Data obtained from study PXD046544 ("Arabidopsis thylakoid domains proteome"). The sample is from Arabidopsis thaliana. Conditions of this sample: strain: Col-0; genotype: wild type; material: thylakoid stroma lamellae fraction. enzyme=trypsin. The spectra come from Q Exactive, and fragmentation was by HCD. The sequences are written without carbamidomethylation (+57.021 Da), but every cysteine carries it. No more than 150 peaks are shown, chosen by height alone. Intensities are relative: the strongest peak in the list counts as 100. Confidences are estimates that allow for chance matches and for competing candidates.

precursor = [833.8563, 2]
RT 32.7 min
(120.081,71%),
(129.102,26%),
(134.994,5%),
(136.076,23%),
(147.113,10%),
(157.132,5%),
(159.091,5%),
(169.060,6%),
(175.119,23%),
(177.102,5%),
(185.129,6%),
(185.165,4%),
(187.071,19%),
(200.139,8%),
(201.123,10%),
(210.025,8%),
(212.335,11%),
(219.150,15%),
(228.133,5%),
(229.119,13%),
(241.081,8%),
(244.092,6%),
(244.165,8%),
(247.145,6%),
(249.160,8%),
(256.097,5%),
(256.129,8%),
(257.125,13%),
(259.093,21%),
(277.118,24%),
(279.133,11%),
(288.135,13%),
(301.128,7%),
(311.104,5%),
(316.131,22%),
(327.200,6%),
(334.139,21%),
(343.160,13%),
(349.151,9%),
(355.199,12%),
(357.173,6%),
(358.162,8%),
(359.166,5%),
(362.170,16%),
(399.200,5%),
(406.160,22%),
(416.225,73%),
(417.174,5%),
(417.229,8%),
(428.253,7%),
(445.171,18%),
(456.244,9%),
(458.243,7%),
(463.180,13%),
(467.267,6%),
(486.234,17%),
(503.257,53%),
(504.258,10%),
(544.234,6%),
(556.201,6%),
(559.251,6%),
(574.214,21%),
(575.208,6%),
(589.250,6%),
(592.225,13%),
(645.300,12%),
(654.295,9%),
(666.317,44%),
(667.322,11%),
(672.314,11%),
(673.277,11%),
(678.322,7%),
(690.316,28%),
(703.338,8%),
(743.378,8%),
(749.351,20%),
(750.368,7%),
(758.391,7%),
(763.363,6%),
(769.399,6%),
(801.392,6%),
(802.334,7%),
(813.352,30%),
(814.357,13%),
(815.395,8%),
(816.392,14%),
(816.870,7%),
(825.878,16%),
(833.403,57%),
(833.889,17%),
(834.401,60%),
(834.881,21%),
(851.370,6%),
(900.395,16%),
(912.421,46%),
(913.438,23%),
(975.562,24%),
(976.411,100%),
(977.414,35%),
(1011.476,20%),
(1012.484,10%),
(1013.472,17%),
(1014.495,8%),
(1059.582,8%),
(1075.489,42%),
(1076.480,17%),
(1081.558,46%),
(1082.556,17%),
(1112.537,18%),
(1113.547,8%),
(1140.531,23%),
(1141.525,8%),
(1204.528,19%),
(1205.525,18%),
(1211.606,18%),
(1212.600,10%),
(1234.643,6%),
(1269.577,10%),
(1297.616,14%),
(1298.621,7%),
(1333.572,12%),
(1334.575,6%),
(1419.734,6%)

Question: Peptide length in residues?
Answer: 14 residues in total.

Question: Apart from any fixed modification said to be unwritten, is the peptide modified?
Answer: Yes, this peptide has oxidation on M8.

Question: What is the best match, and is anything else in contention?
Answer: EGFEEVYM[+15.9949]YSPGSR (0.99)

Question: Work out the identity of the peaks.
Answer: 175.119 y1+, 416.225 y4+, 503.257 y5+, 666.317 y6+, 813.352 y7+, 976.411 y8+, 1075.489 y9+, 1204.528 y10+, 1333.572 y11+, 187.071 b2+, 334.139 b3+, 463.180 b4+, 592.225 b5+, 399.200 y4-NH3+, 486.234 y5-NH3+, 912.421 y8-CH4SO+, 1140.531 y10-CH4SO+, 1269.577 y11-CH4SO+, 169.060 b2-H2O+, 316.131 b3-H2O+, 445.171 b4-H2O+, 574.214 b5-H2O+, 673.277 b6-H2O+, 201.123 int(EV-CO), 229.119 int(EV), 241.081 int(EE-H2O), 259.093 int(EE), 277.118 int(FE), 311.104 int(YM[+15.9949]), 358.162 int(EEV), 406.160 int(FEE), 120.081 immonium F, 136.076 immonium Y, 417.229 y4+ M+1, 504.258 y5+ M+1, 667.322 y6+ M+1, 814.357 y7+ M+1, 977.414 y8+ M+1, 1141.525 y10-CH4SO+ M+1, 1205.525 y10+ M+1, 1334.575 y11+ M+1

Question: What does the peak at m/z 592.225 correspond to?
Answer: The peak at m/z 592.225 belongs to b5+, i.e. the first 5 residues (EGFEE), charge 1+.